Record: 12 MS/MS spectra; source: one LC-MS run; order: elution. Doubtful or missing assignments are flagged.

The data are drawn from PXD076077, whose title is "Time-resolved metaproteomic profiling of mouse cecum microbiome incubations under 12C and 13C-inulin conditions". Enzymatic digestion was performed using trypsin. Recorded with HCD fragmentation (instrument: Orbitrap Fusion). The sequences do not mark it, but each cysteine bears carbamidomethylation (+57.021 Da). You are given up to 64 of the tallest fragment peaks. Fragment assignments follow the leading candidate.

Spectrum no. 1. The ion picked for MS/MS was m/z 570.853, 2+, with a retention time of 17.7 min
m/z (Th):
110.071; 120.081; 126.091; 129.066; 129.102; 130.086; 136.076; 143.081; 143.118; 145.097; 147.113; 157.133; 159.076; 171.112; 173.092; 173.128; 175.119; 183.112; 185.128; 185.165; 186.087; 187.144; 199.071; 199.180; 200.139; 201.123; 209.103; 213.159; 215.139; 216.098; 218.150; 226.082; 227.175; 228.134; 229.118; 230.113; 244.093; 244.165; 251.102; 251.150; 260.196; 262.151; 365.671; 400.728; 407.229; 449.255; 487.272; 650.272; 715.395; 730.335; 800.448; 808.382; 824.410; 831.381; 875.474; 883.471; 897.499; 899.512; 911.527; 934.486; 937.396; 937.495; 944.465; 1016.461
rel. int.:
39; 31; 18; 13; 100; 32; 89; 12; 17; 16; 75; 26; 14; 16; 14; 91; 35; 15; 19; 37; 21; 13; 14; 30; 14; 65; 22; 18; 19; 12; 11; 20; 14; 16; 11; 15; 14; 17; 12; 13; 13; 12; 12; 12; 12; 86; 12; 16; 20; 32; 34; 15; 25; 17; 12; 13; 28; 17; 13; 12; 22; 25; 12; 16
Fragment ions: none
Candidates, best first: no confident match

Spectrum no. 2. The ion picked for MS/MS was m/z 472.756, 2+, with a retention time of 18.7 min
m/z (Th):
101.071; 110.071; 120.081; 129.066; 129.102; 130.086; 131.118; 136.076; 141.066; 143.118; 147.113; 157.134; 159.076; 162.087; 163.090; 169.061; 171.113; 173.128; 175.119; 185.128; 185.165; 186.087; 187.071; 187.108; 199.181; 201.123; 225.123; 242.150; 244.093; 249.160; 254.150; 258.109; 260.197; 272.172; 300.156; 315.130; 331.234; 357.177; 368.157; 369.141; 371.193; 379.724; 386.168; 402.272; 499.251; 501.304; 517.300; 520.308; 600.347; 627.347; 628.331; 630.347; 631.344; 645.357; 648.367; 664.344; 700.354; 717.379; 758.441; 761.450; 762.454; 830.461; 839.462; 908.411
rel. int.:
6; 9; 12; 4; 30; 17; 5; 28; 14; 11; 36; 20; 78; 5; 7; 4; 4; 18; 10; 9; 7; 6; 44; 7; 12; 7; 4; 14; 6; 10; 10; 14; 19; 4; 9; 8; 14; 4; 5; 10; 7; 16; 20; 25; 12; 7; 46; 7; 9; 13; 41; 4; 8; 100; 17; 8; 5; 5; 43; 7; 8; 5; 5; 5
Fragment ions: {"imm Q": 101.07, "y1-H2O+": 129.10, "y1-NH3+": 130.09, "y1+": 147.11, "internal-AI-CO": 157.13, "a2+": 159.08, "b2-H2O+": 169.06, "internal-AI": 185.13, "b2+": 187.07, "internal-IQ": 242.15, "internal-QD": 244.09, "internal-DAA": 258.11, "y2+": 260.20, "b3+": 300.16, "internal-QDA": 315.13, "y3+": 331.23, "internal-IQD": 357.18, "internal-DAAI": 371.19, "y7++": 379.72, "internal-QDAA": 386.17, "y4+": 402.27, "y5+": 517.30, "y6-H2O+": 627.35, "y6-NH3+": 628.33, "y6+": 645.36, "y7+": 758.44}
Candidates, best first:
- DAIQDAAIK, probability 98%
Monoisotopic mass: 943.4975 Da | Matched intensity: 67%

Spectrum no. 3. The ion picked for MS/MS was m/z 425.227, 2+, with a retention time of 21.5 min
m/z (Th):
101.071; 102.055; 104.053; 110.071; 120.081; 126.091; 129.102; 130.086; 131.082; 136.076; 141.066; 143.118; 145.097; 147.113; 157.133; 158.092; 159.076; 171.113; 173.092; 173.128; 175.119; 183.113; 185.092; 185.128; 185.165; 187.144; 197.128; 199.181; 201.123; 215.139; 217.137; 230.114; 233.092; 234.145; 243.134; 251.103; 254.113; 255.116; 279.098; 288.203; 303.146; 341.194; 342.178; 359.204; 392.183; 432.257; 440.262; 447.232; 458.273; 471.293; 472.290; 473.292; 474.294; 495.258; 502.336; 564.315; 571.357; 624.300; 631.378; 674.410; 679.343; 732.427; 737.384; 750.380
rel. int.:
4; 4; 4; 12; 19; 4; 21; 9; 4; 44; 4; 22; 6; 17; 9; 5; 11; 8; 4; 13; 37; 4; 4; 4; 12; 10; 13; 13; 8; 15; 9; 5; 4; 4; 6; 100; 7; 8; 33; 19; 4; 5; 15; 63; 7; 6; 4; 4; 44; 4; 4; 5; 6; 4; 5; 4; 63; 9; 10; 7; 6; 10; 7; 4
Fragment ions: {"imm Y": 136.08, "y1-NH3+": 158.09, "y1+": 175.12, "internal-PS": 185.09, "internal-VP": 197.13, "a2+": 251.10, "b2+": 279.10, "y3-H2O+": 341.19, "y3-NH3+": 342.18, "y3+": 359.20, "b3+": 392.18, "y4-H2O+": 440.26, "y4+": 458.27, "y5+": 571.36}
Candidates, best first:
- DYLVPSR, probability 45%

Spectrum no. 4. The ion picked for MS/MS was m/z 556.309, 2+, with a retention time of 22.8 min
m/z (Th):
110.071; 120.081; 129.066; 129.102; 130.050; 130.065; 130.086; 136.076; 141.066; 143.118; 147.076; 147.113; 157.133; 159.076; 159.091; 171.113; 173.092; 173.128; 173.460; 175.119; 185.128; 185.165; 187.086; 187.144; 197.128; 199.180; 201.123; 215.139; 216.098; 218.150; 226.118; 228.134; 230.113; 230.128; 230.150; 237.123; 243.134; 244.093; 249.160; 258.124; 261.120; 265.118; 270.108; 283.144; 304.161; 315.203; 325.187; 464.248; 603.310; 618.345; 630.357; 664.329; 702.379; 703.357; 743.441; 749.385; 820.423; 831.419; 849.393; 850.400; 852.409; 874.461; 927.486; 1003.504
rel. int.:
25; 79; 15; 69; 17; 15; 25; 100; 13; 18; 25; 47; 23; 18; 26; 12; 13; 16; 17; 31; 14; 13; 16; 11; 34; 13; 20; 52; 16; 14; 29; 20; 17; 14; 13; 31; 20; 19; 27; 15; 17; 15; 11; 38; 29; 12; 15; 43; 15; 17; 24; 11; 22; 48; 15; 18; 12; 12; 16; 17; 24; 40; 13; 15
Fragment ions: {"a2+": 157.13, "y1+": 175.12, "b2+": 185.13, "y2+": 304.16, "y8++": 464.25, "y5+": 603.31, "y6+": 702.38, "y8+": 927.49}
Candidates, best first:
- LAPQVIADER, probability 90%
Monoisotopic mass: 1110.6033 Da | Matched intensity: 13%

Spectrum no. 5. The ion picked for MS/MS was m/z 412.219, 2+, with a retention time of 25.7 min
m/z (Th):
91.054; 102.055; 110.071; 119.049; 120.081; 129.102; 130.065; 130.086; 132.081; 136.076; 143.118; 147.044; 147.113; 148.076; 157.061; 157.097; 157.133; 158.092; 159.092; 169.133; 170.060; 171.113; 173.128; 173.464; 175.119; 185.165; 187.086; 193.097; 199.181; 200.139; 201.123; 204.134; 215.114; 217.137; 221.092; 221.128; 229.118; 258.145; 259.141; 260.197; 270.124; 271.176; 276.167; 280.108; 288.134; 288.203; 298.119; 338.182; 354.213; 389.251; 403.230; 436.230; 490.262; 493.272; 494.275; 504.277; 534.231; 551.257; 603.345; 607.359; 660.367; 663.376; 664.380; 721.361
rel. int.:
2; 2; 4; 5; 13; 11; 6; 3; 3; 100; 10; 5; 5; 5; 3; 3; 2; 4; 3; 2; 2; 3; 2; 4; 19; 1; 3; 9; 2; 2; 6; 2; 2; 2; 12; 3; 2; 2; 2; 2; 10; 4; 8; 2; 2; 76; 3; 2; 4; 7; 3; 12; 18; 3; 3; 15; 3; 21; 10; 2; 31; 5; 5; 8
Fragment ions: {"imm Y": 136.08, "internal-GI-CO": 143.12, "y1-NH3+": 158.09, "internal-GI": 171.11, "internal-IS-CO": 173.13, "y1+": 175.12, "a2+": 193.10, "internal-IS": 201.12, "b2+": 221.09, "internal-DI": 229.12, "internal-GIS": 258.15, "y2-NH3+": 271.18, "y2+": 288.20, "y3+": 403.23, "y4+": 490.26, "y5+": 603.35, "y6+": 660.37}
Candidates, best first:
- YGISDIR, probability 95%
Monoisotopic mass: 822.4236 Da | Matched intensity: 59%

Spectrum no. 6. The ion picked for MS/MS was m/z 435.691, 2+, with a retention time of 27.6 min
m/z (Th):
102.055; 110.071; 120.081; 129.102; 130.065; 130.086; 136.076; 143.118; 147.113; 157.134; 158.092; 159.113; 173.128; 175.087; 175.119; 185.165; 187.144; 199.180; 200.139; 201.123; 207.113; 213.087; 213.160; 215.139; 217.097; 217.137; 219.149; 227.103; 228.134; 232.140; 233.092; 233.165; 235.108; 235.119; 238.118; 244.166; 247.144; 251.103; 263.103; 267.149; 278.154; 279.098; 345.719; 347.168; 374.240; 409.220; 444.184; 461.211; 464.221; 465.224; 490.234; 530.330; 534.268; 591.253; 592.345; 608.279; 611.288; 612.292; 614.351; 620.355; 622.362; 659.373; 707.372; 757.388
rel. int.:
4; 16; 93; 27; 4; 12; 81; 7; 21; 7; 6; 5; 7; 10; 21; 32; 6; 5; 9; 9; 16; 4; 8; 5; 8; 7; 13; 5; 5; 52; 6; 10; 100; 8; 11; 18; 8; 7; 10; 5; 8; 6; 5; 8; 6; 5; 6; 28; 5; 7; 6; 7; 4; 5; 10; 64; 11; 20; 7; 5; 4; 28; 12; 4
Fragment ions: {"imm F": 120.08, "y1-NH3+": 158.09, "y1+": 175.12, "y2+": 232.14, "a2+": 235.11, "b2+": 263.10, "y3+": 347.17, "y4-NH3+": 444.18, "y4+": 461.21, "y5-NH3+": 591.25, "y5+": 608.28}
Candidates, best first:
- DFFNDGR, probability 85%
Monoisotopic mass: 869.3668 Da | Matched intensity: 41%

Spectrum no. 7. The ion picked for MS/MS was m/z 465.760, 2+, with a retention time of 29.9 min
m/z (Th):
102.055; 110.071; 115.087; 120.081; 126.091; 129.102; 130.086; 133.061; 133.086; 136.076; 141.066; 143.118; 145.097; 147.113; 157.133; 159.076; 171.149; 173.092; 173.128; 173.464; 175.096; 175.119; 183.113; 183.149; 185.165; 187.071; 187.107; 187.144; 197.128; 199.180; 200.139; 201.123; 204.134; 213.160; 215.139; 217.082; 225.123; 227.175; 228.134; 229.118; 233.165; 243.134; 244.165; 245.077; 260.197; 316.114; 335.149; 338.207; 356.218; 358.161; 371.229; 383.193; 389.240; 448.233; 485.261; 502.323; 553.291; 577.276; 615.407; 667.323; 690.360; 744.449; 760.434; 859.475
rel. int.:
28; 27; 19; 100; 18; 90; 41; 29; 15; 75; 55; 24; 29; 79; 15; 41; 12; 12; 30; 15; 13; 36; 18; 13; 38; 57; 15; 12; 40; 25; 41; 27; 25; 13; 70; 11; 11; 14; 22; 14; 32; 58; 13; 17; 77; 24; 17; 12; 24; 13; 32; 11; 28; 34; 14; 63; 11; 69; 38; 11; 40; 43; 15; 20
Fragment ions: {"imm E": 102.06, "y1-H2O+": 129.10, "y1-NH3+": 130.09, "y1+": 147.11, "a2+": 159.08, "b2+": 187.07, "y2+": 260.20, "b3+": 316.11, "internal-EII-H2O": 338.21, "internal-EII": 356.22, "internal-DEI": 358.16, "y3-H2O+": 371.23, "y3+": 389.24, "internal-EIIE": 485.26, "y4+": 502.32, "y5+": 615.41, "y6+": 744.45, "y7+": 859.48}
Candidates, best first:
- ADEIIEIK, probability 98%
Monoisotopic mass: 929.5070 Da | Matched intensity: 36%

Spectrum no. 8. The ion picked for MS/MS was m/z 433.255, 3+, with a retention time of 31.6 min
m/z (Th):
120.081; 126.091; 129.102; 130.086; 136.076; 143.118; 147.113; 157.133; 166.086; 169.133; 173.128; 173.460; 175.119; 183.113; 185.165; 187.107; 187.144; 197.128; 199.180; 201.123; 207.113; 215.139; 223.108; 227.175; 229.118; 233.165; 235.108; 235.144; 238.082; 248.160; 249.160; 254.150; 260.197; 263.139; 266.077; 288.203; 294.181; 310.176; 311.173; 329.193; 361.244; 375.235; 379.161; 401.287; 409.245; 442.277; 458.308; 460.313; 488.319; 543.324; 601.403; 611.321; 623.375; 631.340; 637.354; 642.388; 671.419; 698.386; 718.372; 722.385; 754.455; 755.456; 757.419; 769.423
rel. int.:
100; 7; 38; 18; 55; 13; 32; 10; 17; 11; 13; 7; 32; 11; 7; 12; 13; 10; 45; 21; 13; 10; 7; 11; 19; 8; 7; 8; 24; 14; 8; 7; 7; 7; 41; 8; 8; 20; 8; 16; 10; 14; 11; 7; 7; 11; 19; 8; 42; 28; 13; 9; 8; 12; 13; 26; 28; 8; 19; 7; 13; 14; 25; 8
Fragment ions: {"imm F": 120.08, "y1-H2O+": 129.10, "y1-NH3+": 130.09, "imm Y": 136.08, "y1+": 147.11, "y2+": 248.16, "b6-H2O++": 329.19, "y3+": 361.24, "y4+": 460.31, "y5+": 623.38}
Candidates, best first:
- KFTAQVYVLTK, probability 75%

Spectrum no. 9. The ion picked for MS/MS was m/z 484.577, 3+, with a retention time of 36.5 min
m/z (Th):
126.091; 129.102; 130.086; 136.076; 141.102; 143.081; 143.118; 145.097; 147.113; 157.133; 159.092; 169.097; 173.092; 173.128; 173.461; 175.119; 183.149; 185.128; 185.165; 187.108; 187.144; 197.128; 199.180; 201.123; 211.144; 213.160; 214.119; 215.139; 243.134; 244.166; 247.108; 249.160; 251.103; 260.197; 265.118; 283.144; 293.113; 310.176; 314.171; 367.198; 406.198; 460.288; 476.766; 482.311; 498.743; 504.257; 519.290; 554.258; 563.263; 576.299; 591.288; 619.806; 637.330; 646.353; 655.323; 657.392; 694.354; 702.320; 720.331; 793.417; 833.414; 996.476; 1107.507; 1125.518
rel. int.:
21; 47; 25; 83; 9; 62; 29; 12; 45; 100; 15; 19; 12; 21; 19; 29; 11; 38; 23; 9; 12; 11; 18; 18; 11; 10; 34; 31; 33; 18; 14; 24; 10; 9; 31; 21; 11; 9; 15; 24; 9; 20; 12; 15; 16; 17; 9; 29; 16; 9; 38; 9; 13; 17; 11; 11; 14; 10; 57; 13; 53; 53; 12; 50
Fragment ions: {"y1-H2O+": 129.10, "y1-NH3+": 130.09, "imm Y": 136.08, "b2+": 143.08, "y1+": 147.11, "internal-AI-CO": 157.13, "internal-AI": 185.13, "b3+": 214.12, "internal-IE-CO": 215.14, "internal-IE": 243.13, "internal-EY-CO": 265.12, "internal-EY": 293.11, "y2+": 310.18, "internal-AIE": 314.17, "y3+": 367.20, "internal-IEY": 406.20, "y8++": 498.74, "y4+": 504.26, "y9-H2O++": 554.26, "y9++": 563.26, "y5+": 591.29, "y10++": 619.81, "y11++": 655.32, "y6-H2O+": 702.32, "y6+": 720.33, "y7+": 833.41, "y8+": 996.48, "y9-H2O+": 1107.51, "y9+": 1125.52}
Candidates, best first:
- AAAIEYLESHGYK, probability 99%
Monoisotopic mass: 1450.7092 Da | Matched intensity: 64%

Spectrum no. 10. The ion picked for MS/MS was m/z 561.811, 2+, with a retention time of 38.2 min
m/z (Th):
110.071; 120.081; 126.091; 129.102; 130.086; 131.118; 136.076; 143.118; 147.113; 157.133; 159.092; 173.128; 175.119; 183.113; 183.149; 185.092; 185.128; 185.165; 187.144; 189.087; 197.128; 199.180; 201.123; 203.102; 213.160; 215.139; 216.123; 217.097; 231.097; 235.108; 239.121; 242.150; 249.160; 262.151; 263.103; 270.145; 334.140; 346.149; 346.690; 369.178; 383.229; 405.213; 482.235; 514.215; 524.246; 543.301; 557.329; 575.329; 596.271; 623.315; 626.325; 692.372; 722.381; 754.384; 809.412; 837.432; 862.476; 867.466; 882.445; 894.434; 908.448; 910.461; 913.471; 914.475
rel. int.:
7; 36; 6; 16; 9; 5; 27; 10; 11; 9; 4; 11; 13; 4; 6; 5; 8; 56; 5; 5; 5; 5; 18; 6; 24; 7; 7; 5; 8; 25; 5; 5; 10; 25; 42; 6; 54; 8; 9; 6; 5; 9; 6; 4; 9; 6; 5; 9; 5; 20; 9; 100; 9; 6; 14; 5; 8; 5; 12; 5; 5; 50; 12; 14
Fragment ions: {"imm F": 120.08, "y1+": 175.12, "a2+": 185.17, "b2+": 213.16, "y2+": 262.15, "b4-H2O+": 383.23, "y7++": 405.21, "y4+": 524.25, "y5+": 623.32, "y6+": 722.38, "y7+": 809.41, "y8+": 910.46}
Candidates, best first:
- VITSVVFDSR, probability 98%
Monoisotopic mass: 1121.6081 Da | Matched intensity: 31%

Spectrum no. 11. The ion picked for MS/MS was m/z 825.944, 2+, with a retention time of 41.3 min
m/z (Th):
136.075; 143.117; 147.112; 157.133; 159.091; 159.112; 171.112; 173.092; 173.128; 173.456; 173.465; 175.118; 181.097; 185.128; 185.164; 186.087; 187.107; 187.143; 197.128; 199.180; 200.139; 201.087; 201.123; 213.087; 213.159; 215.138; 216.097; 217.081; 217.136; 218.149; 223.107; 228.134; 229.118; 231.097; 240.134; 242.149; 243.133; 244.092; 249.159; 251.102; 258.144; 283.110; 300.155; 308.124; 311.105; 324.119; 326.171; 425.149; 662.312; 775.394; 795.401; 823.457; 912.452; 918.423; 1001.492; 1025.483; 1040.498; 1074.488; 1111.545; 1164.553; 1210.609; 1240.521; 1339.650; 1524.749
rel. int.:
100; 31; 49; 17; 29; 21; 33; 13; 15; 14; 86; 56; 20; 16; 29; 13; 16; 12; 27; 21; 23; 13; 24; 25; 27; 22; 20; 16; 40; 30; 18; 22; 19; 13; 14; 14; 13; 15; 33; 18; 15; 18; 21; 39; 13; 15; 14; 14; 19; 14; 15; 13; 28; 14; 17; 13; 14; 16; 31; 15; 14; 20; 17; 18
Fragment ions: {"y1+": 175.12, "a2+": 185.16, "b2+": 213.16, "y6+": 662.31, "y7+": 775.39, "y8+": 912.45, "y9+": 1040.50, "y10+": 1111.55, "y11+": 1210.61, "y12+": 1339.65}
Candidates, best first:
- LVVEVAQHLGDDTVR, probability 99%
Monoisotopic mass: 1649.8737 Da | Matched intensity: 17%

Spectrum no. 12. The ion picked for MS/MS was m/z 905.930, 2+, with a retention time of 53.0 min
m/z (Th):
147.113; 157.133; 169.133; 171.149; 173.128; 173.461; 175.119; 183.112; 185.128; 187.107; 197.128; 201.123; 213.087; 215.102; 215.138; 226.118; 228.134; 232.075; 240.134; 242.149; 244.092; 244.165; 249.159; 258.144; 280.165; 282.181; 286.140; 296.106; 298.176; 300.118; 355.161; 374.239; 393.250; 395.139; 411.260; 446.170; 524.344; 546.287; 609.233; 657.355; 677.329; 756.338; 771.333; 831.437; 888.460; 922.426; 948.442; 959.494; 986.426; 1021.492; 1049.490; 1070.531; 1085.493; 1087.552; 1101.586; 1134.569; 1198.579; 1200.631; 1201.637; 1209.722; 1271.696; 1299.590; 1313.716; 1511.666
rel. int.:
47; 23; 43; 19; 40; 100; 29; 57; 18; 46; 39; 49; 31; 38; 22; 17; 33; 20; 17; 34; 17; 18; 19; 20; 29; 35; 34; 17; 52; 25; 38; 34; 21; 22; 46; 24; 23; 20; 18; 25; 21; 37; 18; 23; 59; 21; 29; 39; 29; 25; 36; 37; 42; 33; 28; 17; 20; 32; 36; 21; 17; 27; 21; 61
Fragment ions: {"y1+": 147.11, "a2+": 173.13, "b2-H2O+": 183.11, "b2+": 201.12, "b3-H2O+": 282.18, "internal-GDL": 286.14, "internal-P(+15.99)DA": 300.12, "y3+": 374.24, "y5+": 546.29, "y6+": 677.33, "y14++": 756.34, "y9+": 948.44, "y10+": 1049.49, "y14+": 1511.67}
Candidates, best first:
- VTVP(+15.99)DAYTGDVMGDLNK, probability 65%
- VTVPDAYTGDVM(+15.99)GDLNK, probability 20%